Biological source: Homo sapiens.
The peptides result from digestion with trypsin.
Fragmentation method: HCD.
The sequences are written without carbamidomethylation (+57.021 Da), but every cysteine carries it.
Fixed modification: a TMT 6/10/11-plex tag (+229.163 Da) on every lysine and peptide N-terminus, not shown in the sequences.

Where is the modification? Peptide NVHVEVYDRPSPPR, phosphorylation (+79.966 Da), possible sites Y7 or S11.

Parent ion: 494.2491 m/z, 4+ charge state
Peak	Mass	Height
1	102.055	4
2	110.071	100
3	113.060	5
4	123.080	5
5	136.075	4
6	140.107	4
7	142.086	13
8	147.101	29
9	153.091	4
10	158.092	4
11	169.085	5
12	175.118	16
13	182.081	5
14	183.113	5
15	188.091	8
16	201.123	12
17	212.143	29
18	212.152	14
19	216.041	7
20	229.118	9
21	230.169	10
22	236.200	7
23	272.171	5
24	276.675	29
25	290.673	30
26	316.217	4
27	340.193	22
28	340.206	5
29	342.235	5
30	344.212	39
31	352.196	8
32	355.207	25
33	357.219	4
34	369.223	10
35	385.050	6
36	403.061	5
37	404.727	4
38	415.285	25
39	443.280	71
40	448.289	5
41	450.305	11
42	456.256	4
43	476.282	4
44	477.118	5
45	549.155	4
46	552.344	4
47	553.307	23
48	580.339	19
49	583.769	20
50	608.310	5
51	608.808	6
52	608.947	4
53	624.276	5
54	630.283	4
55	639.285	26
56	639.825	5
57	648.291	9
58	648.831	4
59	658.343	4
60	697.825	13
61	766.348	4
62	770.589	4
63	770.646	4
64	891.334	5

y6^2+ at 355.207, y4 at 456.256 and y5 at 553.307 can be matched with the modification on Y7, but not with it on S11. site: Y7 | peptide: NVHVEVY[+79.9663]DRPSPPR.

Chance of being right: 0.99
Annotation: [(102.06, "immonium E"), (110.07, "immonium H"), (136.08, "immonium Y"), (158.09, "y1-NH3"), (175.12, "y1"), (201.12, "int VE-CO"), (216.04, "immonium Y(ph)"), (229.12, "int VE"), (230.17, "tag ion"), (272.17, "y2"), (290.67, "b3^2+"), (316.22, "a1"), (340.21, "b4^2+"), (344.21, "b1"), (352.20, "y3-NH3"), (355.21, "y6^2+"), (369.22, "y3"), (404.73, "b5^2+"), (415.29, "a2"), (443.28, "b2"), (456.26, "y4"), (552.34, "a3"), (553.31, "y5"), (580.34, "b3"), (583.77, "y9^2+"), (639.29, "y10-H2O^2+"), (648.29, "y10^2+"), (697.83, "y11^2+"), (766.35, "y12^2+")]